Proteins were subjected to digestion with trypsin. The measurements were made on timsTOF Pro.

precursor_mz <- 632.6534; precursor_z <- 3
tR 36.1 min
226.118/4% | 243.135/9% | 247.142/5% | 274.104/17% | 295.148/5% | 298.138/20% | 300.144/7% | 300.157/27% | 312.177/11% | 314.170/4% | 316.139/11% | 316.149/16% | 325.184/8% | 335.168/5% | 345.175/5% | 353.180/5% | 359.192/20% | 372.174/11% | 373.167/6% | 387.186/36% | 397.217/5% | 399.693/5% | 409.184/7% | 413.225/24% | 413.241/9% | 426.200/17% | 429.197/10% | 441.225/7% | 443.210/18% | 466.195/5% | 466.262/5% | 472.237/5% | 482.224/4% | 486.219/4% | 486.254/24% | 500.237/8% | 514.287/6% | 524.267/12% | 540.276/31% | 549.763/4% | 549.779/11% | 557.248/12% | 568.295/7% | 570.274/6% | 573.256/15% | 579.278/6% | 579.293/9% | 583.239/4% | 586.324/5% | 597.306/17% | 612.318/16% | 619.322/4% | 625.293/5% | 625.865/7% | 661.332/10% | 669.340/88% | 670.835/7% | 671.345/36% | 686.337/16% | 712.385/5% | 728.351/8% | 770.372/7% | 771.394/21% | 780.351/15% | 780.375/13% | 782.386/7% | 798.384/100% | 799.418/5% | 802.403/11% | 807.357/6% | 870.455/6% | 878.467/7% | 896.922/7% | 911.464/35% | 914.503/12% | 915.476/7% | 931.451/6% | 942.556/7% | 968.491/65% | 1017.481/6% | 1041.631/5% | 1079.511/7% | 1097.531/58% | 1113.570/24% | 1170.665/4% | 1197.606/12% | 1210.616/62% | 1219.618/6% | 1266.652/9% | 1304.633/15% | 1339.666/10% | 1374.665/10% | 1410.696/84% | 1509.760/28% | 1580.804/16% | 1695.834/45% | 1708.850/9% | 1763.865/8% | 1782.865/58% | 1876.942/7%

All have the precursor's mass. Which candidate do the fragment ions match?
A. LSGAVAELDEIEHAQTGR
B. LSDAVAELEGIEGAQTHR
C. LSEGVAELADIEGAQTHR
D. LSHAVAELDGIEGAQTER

B, namely LSDAVAELEGIEGAQTHR.

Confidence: 0.99
Fragment assignments: 312.177 -> y2, 413.225 -> y3, 612.318 -> y5, 669.340 -> y6, 798.384 -> y7, 399.693 -> y7^2+, 911.464 -> y8, 968.491 -> y9, 1097.531 -> y10, 1210.616 -> y11, 1339.666 -> y12, 1410.696 -> y13, 1509.760 -> y14, 1580.804 -> y15, 1695.834 -> y16, 1782.865 -> y17, 316.149 -> b3, 387.186 -> b4, 486.254 -> b5, 686.337 -> b7, 799.418 -> b8, 295.148 -> y2-17, 780.375 -> y7-18, 1079.511 -> y10-18, 597.306 -> y11-17^2+, 661.332 -> y12-18^2+, 782.386 -> y15-17^2+, 298.138 -> b3-18, 359.192 -> a4, 243.135 -> internal-EL, 274.104 -> internal-SDA, 300.157 -> internal-VAE, 314.170 -> internal-AEL, 372.174 -> internal-ELE, 413.241 -> internal-VAEL, 429.197 -> internal-ELEG, 443.210 -> internal-AELE